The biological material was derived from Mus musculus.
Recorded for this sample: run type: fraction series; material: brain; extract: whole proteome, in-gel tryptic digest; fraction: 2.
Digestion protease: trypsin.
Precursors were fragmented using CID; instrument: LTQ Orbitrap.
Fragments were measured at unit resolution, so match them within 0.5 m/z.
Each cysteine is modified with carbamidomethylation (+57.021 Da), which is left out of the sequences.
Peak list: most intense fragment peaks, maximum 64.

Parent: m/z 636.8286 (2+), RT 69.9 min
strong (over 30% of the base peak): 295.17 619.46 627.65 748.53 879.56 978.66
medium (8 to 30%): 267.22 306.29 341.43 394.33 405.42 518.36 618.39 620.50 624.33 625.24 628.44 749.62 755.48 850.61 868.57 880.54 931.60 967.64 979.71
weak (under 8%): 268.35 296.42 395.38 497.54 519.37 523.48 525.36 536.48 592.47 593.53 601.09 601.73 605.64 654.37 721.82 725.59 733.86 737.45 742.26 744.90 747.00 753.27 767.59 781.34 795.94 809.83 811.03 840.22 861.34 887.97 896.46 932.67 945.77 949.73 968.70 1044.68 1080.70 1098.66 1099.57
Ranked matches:
1. FFVMETIVMR | confident
Modified residues: none | Molecular formula: C59H93N13O14S2 | Calculated mass: 1271.6406 Da | Precursor error: +1.6 ppm | Cleavages seen: 8 of 9 | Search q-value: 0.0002 | Order not fixed by the main ion series: none
Peak labels:
| m/z | ion |
|---|---|
| 306.29 | y(2) |
| 405.42 | y(3) |
| 518.36 | y(4) |
| 619.46 | y(5) |
| 748.53 | y(6) |
| 879.56 | y(7) |
| 978.66 | y(8) |
| 295.17 | b(2) |
| 394.33 | b(3) |
| 525.36 | b(4) |
| 654.37 | b(5) |
| 755.48 | b(6) |
| 868.57 | b(7) |
| 967.64 | b(8) |
| 1098.66 | b(9) |
| 737.45 | b(6)-H2O |
| 850.61 | b(7)-H2O |
| 1080.70 | b(9)-H2O |
| 267.22 | a(2) |
| 627.65 | precursor-H2O²⁺ |
| 395.38 | b(3) isotope |
| 519.37 | y(4) isotope |
| 620.50 | y(5) isotope |
| 749.62 | y(6) isotope |
| 880.54 | y(7) isotope |
| 968.70 | b(8) isotope |
| 979.71 | y(8) isotope |
| 1099.57 | b(9) isotope |